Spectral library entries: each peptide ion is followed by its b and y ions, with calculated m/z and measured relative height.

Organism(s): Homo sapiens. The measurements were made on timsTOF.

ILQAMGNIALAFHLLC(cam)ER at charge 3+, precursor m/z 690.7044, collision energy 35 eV
(355.234, 503) (b3), (414.213, 775) (y6^2), (426.271, 387) (b4), (464.192, 859) (y3)
(557.312, 999) (b5), (577.276, 248) (y4), (690.360, 279) (y5), (757.401, 465) (y13^2)
(858.440, 418) (y15^2), (974.488, 496) (y7), (1025.581, 550) (b10), (1045.525, 573) (y8)
(1158.609, 465) (y9)

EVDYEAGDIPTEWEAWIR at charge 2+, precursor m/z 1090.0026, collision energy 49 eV
(288.203, 112) (y2), (344.145, 812) (b3), (474.282, 837) (y3), (545.319, 662) (y4)
(636.251, 699) (b5), (674.362, 549) (y5), (707.288, 462) (b6), (764.310, 662) (b7)
(860.441, 986) (y6), (879.337, 924) (b8), (992.421, 949) (b9), (1090.532, 999) (y8)
(1187.584, 949) (y9), (1300.668, 824) (y10), (1472.717, 287) (y12), (1543.754, 375) (y13)
(1672.797, 250) (y14)

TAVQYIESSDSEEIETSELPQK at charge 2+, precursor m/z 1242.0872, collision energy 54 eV
(372.224, 745) (y3), (485.308, 737) (y4), (563.282, 631) (b5), (676.366, 999) (b6)
(701.383, 811) (y6), (802.430, 761) (y7), (805.409, 328) (b7), (892.441, 467) (b8)
(979.473, 418) (b9), (1044.557, 90) (y9), (1094.500, 761) (b10), (1173.600, 524) (y10)

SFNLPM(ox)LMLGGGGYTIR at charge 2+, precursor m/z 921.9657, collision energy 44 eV
(235.108, 669) (b2), (349.151, 719) (b3), (389.251, 305) (y3), (462.235, 537) (b4)
(552.314, 578) (y4), (559.287, 726) (b5), (609.336, 611) (y5), (666.357, 875) (y6)
(706.323, 305) (b6), (723.378, 644) (y7), (780.400, 479) (y8), (819.407, 322) (b7)
(893.484, 999) (y9), (1024.524, 413) (y10), (1284.644, 297) (y12), (1381.697, 471) (y13)

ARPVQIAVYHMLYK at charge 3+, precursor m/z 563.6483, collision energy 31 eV
(228.146, 228) (b2), (310.176, 331) (y2), (325.198, 422) (b3), (333.208, 248) (b6^2)
(368.727, 308) (b7^2), (423.260, 63) (y3), (424.267, 314) (b4), (427.715, 408) (y6^2)
(552.325, 999) (b5), (554.301, 440) (y4), (568.322, 268) (b10^2), (633.842, 248) (b11^2)
(665.409, 203) (b6), (690.384, 194) (b12^2), (691.360, 408) (y5), (736.446, 151) (b7)
(835.515, 114) (b8), (854.423, 320) (y6), (953.491, 160) (y7), (998.578, 223) (b9)
(1024.528, 103) (y8)

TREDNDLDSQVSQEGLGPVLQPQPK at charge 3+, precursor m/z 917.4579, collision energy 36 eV
(372.224, 314) (y3), (453.774, 103) (y8^2), (469.277, 558) (y4), (480.207, 263) (b8^2)
(482.285, 535) (y9^2), (502.226, 328) (b4), (523.723, 530) (b9^2), (538.827, 380) (y10^2)
(567.338, 305) (y11^2), (597.336, 216) (y5), (631.859, 872) (y12^2), (637.286, 375) (b11^2)
(680.802, 300) (b12^2), (695.888, 310) (y13^2), (710.420, 389) (y6), (731.295, 216) (b6)
(739.404, 253) (y14^2), (744.832, 352) (b13^2), (788.938, 399) (y15^2), (809.353, 999) (b14^2)
(809.488, 122) (y7), (837.864, 249) (b15^2), (844.380, 413) (b7), (852.968, 249) (y16^2)
(894.406, 863) (b16^2), (906.541, 460) (y8), (922.917, 737) (b17^2), (959.406, 277) (b8)
(963.562, 581) (y9), (1020.977, 314) (b19^2), (1046.438, 352) (b9), (1076.646, 192) (y10)
(1125.074, 427) (y21^2), (1133.668, 267) (y11), (1141.548, 520) (b21^2), (1174.497, 328) (b10)
(1254.104, 394) (b23^2), (1262.710, 164) (y12), (1273.566, 42) (b11), (1360.598, 178) (b12)
(1390.769, 127) (y13), (1488.656, 160) (b13)

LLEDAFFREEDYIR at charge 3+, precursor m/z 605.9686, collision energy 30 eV
(227.175, 217) (b2), (451.266, 225) (y3), (490.743, 276) (y7^2), (566.293, 328) (y4)
(637.812, 197) (y9^2), (673.330, 533) (y10^2), (730.844, 348) (y11^2), (795.365, 999) (y12^2)
(851.907, 407) (y13^2)